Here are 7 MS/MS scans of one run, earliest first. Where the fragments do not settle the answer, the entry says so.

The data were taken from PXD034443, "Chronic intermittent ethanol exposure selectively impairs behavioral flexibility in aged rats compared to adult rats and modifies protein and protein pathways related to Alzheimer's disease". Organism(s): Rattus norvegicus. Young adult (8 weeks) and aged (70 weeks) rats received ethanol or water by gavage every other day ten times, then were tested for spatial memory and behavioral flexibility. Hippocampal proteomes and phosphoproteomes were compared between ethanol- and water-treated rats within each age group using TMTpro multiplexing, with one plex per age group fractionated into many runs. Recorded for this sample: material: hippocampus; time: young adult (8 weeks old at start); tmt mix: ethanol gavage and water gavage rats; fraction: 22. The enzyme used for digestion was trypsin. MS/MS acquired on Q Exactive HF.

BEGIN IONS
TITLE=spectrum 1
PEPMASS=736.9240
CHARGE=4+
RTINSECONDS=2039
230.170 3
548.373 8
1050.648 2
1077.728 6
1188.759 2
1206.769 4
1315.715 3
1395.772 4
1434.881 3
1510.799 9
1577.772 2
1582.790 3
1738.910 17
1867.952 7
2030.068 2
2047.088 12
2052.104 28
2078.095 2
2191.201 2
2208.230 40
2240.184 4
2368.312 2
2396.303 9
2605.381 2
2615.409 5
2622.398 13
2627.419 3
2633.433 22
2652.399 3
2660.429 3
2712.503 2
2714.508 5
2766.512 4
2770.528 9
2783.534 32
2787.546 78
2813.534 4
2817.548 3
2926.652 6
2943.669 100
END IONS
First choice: (tmtpro)-K(tmtpro)EEREDDIDEPK(tmtpro)PK(tmtpro) (confidence 90%)
Mods: a TMTpro tag on the N-terminus, a TMTpro tag on K1, a TMTpro tag on K12 and a TMTpro tag on K14
Elemental formula: C104[13C]28H218N24[15N]8O41
Precursor error: +0.3 ppm
Protein: Cell division cycle and apoptosis regulator protein 1 (Ccar1, D4A2P1)
Precursor neutral mass: 2943.667 Da
Stretches of unproven order: K1-D6, I8-D9, P11-K12, P13-K14
Peak labels: {"y2": 548.373, "y4": 1077.728, "y5-H2O": 1188.759, "y5": 1206.769, "b6": 1395.772, "y7": 1434.881, "b7": 1510.799, "b9": 1738.910, "b10": 1867.952}

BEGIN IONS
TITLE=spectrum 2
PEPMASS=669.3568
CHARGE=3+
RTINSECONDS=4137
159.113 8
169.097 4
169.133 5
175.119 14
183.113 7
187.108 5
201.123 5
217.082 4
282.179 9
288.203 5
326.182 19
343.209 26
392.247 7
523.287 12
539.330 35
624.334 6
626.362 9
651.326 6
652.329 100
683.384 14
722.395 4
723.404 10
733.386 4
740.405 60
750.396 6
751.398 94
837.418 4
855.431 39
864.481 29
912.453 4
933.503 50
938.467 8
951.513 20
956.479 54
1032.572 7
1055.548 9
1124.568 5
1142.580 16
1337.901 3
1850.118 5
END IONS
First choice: (tmtpro)-SMEVLSVTDGGSPVPAR (confidence 99%)
Mods: a TMTpro tag on the N-terminus
Elemental formula: C79[13C]7H145N21[15N]2O29S
Precursor error: +0.5 ppm
Protein: Serine/threonine-protein kinase BRSK2 (Brsk2, D3ZML2)
Precursor neutral mass: 2005.049 Da
Stretches of unproven order: P13-V14, P15-A16
Peak labels: {"SV-CO internal": 159.113, "PA internal": 169.097, "y1": 175.119, "LS-H2O internal": 183.113, "SV internal": 187.108, "LS internal": 201.123, "TD internal": 217.082, "y3-NH3": 326.182, "y3": 343.209, "b1": 392.247, "b2": 523.287, "y5": 539.330, "a3": 624.334, "y6": 626.362, "b3": 652.329, "y7": 683.384, "y8-H2O": 722.395, "a4": 723.404, "b4-H2O": 733.386, "y8": 740.405, "b4": 751.398, "y9-H2O": 837.418, "y9": 855.431, "b5": 864.481, "b6-H2O": 933.503, "y10-H2O": 938.467, "b6": 951.513, "y10": 956.479, "b7-H2O": 1032.572, "y11": 1055.548, "y12-H2O": 1124.568, "y12": 1142.580}

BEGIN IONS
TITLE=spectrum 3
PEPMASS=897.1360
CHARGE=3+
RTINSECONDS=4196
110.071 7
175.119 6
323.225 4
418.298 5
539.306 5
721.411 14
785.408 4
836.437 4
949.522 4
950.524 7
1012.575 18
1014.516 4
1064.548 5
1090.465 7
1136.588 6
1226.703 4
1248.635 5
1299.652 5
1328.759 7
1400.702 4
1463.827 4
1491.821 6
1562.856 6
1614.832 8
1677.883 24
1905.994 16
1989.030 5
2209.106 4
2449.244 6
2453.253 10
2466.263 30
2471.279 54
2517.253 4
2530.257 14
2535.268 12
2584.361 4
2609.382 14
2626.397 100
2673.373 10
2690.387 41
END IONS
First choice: (tmtpro)-LPRPEDTLTYADLDM(ox)VHLNR (confidence 90%)
Mods: a TMTpro tag on the N-terminus and oxidation on M15
Elemental formula: C111[13C]7H190N30[15N]2O37S
Precursor error: -0.2 ppm
Precursor neutral mass: 2688.386 Da
Stretches of unproven order: P2-D6, T7-L8, T9-D14, M15-V16, H17-N19
Peak labels: {"immonium H": 110.071, "y1": 175.119, "b1": 418.298, "y4": 539.306, "y6-CH4SO": 721.411, "y6": 785.408, "y7-CH4SO": 836.437, "y8-CH4SO": 949.522, "b6": 1012.575, "y9-CH4SO": 1064.548, "b8": 1226.703}

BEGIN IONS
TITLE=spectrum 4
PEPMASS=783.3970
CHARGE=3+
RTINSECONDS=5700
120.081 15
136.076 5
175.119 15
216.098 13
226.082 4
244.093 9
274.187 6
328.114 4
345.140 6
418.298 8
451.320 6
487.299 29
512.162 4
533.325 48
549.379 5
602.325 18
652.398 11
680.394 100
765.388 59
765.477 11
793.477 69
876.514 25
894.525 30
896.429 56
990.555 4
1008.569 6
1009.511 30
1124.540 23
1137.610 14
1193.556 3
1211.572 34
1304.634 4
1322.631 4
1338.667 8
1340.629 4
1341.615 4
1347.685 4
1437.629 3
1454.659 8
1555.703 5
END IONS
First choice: (tmtpro)-LDFITNESDLMYDNVVR (confidence 99%)
Mods: a TMTpro tag on the N-terminus
Elemental formula: C97[13C]7H163N23[15N]2O34S
Precursor error: +0.1 ppm
Protein: Pannexin-2 (Panx2, P60571)
Precursor neutral mass: 2347.169 Da
Stretches of unproven order: N14-V15
Peak labels: {"immonium F": 120.081, "immonium Y": 136.076, "y1": 175.119, "TN internal": 216.098, "NE-H2O internal": 226.082, "NE internal": 244.093, "y2": 274.187, "TNE internal": 345.140, "b1": 418.298, "y4": 487.299, "b2": 533.325, "y5": 602.325, "a3": 652.398, "b3": 680.394, "y6": 765.388, "a4": 765.477, "b4": 793.477, "b5-H2O": 876.514, "b5": 894.525, "y7": 896.429, "b6-H2O": 990.555, "b6": 1008.569, "y8": 1009.511, "y9": 1124.540, "b7": 1137.610, "y10-H2O": 1193.556, "y10": 1211.572, "b9-NH3": 1322.631, "y12-NH3": 1437.629, "y12": 1454.659, "y13": 1555.703}

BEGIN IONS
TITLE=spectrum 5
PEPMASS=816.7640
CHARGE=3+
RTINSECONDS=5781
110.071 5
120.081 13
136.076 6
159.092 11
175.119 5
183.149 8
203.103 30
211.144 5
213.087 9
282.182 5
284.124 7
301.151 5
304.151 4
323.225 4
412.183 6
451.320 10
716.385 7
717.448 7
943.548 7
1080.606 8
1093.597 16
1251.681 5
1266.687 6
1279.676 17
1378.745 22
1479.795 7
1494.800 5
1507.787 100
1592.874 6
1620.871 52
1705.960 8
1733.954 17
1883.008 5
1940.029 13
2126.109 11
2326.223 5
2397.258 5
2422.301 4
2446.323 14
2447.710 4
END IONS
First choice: (tmtpro)-SFMSANTFGNAGFSVLLPGAR (confidence 60%) / anything else (confidence 40%)
Precursor neutral mass: 2447.270 Da
Peak labels: {"immonium F": 120.081, "y1": 175.119, "y16": 1620.871}

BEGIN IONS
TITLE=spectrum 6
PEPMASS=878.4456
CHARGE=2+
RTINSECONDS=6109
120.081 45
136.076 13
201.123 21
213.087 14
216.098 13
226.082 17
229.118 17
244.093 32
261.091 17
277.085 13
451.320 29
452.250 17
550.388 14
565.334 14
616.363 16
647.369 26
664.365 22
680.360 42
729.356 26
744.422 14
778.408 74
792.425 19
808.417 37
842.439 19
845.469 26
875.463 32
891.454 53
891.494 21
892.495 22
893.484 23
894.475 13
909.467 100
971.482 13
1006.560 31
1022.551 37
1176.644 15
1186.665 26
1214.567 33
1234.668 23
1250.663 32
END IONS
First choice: (tmtpro)-M(ox)LDQTLLDLNEM (confidence 99%)
Mods: a TMTpro tag on the N-terminus and oxidation on M1
Elemental formula: C68[13C]7H127N15[15N]2O26S2
Precursor error: +0.6 ppm
Protein: Tropomyosin alpha-3 chain (Tpm3, Q63610)
Precursor neutral mass: 1754.877 Da
Stretches of unproven order: L7-D8, L9-M12
Peak labels: {"y2-H2O": 261.091, "b1": 452.250, "b2": 565.334, "b3-CH4SO": 616.363, "b3": 680.360, "b4-CH4SO": 744.422, "b4": 808.417, "b5-CH4SO": 845.469, "b5-H2O": 891.454, "b5": 909.467, "b6": 1022.551, "b8-CH4SO": 1186.665, "b8": 1250.663}

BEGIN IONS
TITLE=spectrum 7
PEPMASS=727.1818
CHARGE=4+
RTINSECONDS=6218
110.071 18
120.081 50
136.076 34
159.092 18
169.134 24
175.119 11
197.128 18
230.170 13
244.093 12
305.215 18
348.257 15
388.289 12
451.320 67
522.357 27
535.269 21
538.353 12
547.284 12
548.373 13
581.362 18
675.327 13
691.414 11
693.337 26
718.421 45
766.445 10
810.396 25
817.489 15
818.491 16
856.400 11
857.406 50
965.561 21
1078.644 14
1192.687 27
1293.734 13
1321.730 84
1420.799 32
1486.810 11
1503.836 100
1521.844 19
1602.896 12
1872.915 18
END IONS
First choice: (tmtpro)-YLHVFLNEVTVLVPVLNEAK(tmtpro) (confidence 90%)
Mods: a TMTpro tag on the N-terminus and a TMTpro tag on K20
Elemental formula: C125[13C]14H223N27[15N]4O35
Precursor error: +0.2 ppm
Protein: Tectonin beta-propeller repeat-containing protein 1 (Tecpr1, Q3ZBA0)
Precursor neutral mass: 2904.698 Da
Stretches of unproven order: Y1-L2, F5-E18
Peak labels: {"immonium H": 110.071, "immonium F": 120.081, "immonium Y": 136.076, "VP-CO internal": 169.134, "VP internal": 197.128, "NE internal": 244.093, "intact tag": 305.215, "y1": 451.320, "y2": 522.357, "b2": 581.362, "b3": 718.421, "b4": 817.489, "b18++": 1192.687, "b11-NH3": 1602.896}